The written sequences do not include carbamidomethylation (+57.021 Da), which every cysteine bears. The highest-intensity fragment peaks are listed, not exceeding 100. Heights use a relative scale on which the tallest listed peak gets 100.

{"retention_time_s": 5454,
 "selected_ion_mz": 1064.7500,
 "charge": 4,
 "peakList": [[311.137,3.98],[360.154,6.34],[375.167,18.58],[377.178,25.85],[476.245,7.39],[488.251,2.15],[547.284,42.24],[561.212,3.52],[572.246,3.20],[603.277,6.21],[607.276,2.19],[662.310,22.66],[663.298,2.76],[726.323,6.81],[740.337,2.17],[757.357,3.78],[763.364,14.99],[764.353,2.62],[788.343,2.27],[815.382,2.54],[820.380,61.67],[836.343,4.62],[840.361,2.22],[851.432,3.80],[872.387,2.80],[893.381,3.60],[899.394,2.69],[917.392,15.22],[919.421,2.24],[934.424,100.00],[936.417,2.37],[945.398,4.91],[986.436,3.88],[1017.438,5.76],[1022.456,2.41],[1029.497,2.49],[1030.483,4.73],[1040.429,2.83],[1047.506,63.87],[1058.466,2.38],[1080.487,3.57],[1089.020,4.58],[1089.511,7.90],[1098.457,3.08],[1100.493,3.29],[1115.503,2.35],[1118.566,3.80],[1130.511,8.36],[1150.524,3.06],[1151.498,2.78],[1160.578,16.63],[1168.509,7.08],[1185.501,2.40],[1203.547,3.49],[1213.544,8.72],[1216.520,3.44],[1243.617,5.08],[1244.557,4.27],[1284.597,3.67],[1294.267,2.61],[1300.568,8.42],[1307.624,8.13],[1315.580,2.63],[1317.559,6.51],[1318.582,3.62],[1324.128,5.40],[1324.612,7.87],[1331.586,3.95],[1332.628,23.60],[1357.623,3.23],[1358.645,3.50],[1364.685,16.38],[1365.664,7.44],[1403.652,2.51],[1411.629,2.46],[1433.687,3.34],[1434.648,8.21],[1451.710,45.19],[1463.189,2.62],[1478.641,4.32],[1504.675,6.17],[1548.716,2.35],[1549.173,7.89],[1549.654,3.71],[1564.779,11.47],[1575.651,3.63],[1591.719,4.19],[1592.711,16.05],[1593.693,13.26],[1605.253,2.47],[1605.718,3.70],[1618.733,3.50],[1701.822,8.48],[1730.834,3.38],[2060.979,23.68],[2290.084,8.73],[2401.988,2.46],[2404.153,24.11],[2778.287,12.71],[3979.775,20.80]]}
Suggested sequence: FQTTENDGKFYFNPYNIDSLCHISGFIINGTDAVDSR (high, 99%)
PTMs: only the fixed ones; Elemental formula: C189H275N49O62S; Precursor error: +2.7 ppm; Bond coverage: 23 of 36; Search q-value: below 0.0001; Observed mass: 4254.971 Da
Ion assignments:
internal FY	311.137
b3-NH3	360.154
internal NPY	375.167
b3	377.178
y4	476.245
internal PYNI	488.251
y5	547.284
internal FYFN	572.246
internal PYNID	603.277
b5	607.276
y6	662.310
y7	763.364
b13-NH3²⁺	788.343
y8	820.380
b7	836.343
y16²⁺	851.432
b8	893.381
y9-NH3	917.392
y9	934.424
y10-H2O	1029.497
y10-NH3	1030.483
y10	1047.506
y20-NH3²⁺	1080.487
y20²⁺	1089.020
b10-H2O	1150.524
b10-NH3	1151.498
y11	1160.578
b10	1168.509
y24-NH3²⁺	1324.128
b11	1331.586
y24²⁺	1332.628
y13	1364.685
y14-H2O	1433.687
y14	1451.710
y26²⁺	1463.189
b12	1478.641
b26²⁺	1548.716
y15	1564.779
b13-NH3	1575.651
b13	1592.711
b27²⁺	1605.253
y16	1701.822
y21	2290.084
y22	2404.153
y25	2778.287

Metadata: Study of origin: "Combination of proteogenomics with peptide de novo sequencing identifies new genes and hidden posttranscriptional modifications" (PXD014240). Organism(s): Sordaria macrospora. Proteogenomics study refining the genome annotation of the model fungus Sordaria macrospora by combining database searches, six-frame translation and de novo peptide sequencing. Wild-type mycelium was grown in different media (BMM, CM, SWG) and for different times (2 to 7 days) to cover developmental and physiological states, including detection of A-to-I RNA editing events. Sample details: strain: R19027 (wild type); genotype: wild type; genome: PRJNA391581; material: mycelium; time: 7 days; medium: BMM liquid medium; method: trypsin digestion, pH 8. The protein sample was treated with trypsin for digestion.